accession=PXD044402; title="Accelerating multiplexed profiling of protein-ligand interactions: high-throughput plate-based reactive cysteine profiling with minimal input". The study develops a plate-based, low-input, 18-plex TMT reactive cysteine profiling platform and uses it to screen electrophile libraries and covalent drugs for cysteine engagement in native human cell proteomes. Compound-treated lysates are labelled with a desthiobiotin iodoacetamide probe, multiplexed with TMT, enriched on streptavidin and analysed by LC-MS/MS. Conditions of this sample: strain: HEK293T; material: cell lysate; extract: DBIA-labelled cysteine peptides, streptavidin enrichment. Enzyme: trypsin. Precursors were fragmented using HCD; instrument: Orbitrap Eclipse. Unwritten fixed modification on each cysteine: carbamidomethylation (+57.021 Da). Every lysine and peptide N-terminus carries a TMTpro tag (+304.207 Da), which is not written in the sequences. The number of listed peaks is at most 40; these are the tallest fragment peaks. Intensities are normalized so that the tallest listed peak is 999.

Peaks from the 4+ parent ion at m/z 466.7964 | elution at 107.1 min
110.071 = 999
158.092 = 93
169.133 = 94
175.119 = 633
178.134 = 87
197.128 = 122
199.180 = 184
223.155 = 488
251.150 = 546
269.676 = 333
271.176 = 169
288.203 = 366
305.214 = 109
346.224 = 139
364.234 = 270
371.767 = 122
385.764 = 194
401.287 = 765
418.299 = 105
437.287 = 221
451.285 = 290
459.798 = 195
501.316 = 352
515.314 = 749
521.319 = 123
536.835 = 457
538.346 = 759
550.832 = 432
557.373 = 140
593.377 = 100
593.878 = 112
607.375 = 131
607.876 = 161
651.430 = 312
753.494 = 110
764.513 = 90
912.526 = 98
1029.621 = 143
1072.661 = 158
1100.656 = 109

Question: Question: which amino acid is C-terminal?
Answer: It is arginine (R).

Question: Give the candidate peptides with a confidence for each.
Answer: IRPVMQALLHIIR
Probability: 99%
Other contenders: none

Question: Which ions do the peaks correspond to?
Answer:
110.07: immonium H
158.09: y1-NH3
169.13: internal-PV-CO
175.12: y1
197.13: internal-PV
223.16: internal-LH-CO
251.15: internal-LH
269.68: y4++
271.18: y2-NH3
288.20: y2
305.21: tag ion
364.23: internal-LLH
385.76: b4++
401.29: y3
418.30: b1
451.29: b5++
515.31: b6++
521.32: y4-NH3
538.35: y4
550.83: b7++
557.37: b2-NH3
607.38: b8++
607.88: b8++ isotope
651.43: y5
753.49: b4-NH3
764.51: y6
1029.62: b6
1072.66: a7
1100.66: b7

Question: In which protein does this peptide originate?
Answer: Importin-7 (IPO7, O95373), residues 539 to 551.

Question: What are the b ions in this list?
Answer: b1, b4, b5, b6, b7 and b8.

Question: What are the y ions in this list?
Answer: y1, y2, y3, y4, y5 and y6.